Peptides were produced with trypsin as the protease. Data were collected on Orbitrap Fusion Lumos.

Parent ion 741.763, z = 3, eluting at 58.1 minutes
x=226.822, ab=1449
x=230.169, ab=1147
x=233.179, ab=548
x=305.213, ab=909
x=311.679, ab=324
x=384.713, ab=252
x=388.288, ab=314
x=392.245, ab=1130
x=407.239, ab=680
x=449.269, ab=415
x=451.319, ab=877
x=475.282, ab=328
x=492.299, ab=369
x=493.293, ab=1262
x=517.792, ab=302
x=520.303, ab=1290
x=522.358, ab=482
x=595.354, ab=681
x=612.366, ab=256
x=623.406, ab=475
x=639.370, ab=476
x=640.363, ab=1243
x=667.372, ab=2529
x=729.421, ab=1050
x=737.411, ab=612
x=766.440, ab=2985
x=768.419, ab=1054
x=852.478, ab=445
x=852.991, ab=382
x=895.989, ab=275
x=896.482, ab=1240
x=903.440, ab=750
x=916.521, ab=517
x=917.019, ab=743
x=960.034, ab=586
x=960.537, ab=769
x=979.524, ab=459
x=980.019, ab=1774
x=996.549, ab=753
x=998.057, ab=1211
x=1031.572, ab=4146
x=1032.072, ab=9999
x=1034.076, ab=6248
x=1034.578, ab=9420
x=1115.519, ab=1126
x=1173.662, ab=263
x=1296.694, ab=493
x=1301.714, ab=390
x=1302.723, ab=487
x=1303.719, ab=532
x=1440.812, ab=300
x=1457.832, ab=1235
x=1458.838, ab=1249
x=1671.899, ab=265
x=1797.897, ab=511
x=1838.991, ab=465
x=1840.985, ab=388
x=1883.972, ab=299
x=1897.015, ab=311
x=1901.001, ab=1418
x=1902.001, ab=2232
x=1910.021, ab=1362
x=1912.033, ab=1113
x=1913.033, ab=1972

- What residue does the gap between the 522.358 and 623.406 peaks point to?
  A gap of 101.048 fits threonine (T), residue mass 101.048.

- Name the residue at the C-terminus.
  Lysine, i.e. K.

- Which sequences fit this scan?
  {"[TMTpro]-SGAFVPGIRPGEQTAK[TMTpro]": "99%"}

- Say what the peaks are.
  whole tag = 305.213 | b_1 = 392.245 | b_2 = 449.269 | y_1 = 451.319 | y_7++ = 517.792 | b_3 = 520.303 | y_2 = 522.358 | b_9++ = 595.354 | y_3 = 623.406 | b_4 = 667.372 | y_11++ = 729.421 | b_5 = 766.440 | y_15++ = 916.521 | y_15++ iso1 = 917.019 | y_7 = 1034.578 | y_8-NH3 = 1173.662 | y_11-NH3 = 1440.812 | y_11 = 1457.832 | y_11 iso1 = 1458.838

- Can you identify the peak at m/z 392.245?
  That peak, m/z 392.245, is b_1: the first residue (S), charge 1+.

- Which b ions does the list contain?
  b1, b2, b3, b4, b5 and b9.